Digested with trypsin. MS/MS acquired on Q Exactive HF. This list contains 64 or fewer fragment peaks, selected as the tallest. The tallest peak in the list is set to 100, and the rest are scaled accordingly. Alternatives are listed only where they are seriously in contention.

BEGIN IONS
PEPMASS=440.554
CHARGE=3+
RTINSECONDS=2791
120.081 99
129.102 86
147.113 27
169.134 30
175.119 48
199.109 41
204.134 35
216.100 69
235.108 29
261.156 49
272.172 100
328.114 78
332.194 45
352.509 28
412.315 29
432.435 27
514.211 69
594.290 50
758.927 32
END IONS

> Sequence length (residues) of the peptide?
13 residues long.

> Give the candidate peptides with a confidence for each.
TPEGEIVDFAGGK (prob. 0.99)

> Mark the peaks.
imm F 120.081 | y(1)-18 129.102 | y(1) 147.113 | b(2) 199.109 | y(2) 204.134 | y(3) 261.156 | y(4) 332.194 | b(5) 514.211 | y(6) 594.290